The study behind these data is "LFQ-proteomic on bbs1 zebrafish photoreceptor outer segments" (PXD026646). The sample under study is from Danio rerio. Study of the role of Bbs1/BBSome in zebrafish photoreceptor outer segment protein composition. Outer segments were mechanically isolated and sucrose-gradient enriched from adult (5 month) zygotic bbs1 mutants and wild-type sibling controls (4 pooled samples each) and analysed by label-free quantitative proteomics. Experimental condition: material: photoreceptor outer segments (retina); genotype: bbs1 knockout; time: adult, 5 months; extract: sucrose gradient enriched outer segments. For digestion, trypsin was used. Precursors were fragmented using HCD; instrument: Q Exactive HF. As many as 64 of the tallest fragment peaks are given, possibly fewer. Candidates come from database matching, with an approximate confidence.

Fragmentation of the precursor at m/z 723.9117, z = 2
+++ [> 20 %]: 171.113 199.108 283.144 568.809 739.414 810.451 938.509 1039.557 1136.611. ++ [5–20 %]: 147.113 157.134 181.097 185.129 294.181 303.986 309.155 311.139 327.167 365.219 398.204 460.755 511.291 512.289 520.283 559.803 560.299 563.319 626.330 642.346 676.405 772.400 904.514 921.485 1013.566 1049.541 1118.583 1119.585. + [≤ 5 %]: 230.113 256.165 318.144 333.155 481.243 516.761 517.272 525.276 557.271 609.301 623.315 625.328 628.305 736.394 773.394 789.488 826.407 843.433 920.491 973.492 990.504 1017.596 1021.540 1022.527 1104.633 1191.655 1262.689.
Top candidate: ALASSLDILPTFAK
Match probability: 0.90
Calculated mass: 1445.8130 Da; Intensity explained: 10%; Bond coverage: 10 of 13; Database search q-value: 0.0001; Organism: Danio rerio; Order taken from the database: A1-L2, P10-T11, F12-A13
Peaks accounted for:
147.113: y1+
157.134: a2+
185.129: b2+
256.165: b3+
365.219: y3+
563.319: y5+
676.405: y6+
789.488: y7+
904.514: y8+
1017.596: y9+
1104.633: y10+
1191.655: y11+
1262.689: y12+